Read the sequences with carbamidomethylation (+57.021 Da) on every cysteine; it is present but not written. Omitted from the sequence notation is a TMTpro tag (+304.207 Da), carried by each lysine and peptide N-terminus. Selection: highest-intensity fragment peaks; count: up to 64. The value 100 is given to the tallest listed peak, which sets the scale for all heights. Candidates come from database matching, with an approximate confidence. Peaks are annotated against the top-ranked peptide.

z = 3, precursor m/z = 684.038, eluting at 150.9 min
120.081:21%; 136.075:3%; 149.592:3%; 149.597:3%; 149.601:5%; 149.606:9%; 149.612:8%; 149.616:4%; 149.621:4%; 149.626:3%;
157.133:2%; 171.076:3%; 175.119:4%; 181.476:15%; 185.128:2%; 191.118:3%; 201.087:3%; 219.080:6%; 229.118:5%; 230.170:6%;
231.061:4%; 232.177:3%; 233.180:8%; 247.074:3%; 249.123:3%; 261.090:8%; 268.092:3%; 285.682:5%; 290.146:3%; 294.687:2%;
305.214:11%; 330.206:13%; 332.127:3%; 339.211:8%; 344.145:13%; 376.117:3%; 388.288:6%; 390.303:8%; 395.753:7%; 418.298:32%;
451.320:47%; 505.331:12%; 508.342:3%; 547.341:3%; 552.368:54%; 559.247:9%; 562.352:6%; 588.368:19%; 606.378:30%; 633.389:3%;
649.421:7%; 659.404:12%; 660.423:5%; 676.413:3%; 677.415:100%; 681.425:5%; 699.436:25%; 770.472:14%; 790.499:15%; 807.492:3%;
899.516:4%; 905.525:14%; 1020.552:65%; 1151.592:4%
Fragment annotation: y1 +K = 451.320, y2 +T = 552.368, y3 +F = 699.436, y4 +A = 770.472, y5 +E = 899.516, b1 +I = 418.298, b2 +S = 505.331, b3 +T = 606.378, b4 +A = 677.415, b5 +I = 790.499, b6 +D = 905.525, b7 +D = 1020.552, b8 +M = 1151.592, y3-H2O = 681.425, b3-H2O = 588.368, b4-H2O = 659.404, a1 = 390.303, a4 = 649.421, AI-CO internal = 157.133, AI internal = 185.128, EA internal = 201.087, DM-CO internal = 219.080, ID internal = 229.118, DD internal = 231.061, DM internal = 247.074, FT internal = 249.123, ME internal = 261.090, MEA internal = 332.127, IDD internal = 344.145, DME internal = 376.117, imm F = 120.081, tag ion = 305.214
Candidate peptides:
1) ISTAIDDMEAFTK (near certain, 99%)
Chemical formula: C78[13C]14H150N16[15N]4O29S
Theoretical neutral mass: 2049.0949 Da
Explained intensity: 77%
Protein: Deoxynucleoside triphosphate triphosphohydrolase SAMHD1 (Samhd1, Q60710)
Taxon: Mus musculus
Measured neutral mass: 2049.092 Da

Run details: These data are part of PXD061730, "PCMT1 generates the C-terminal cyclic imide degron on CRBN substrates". The study covers Homo sapiens and Mus musculus. Enzymatic digestion was performed using trypsin. Recorded with HCD fragmentation (instrument: Orbitrap Eclipse).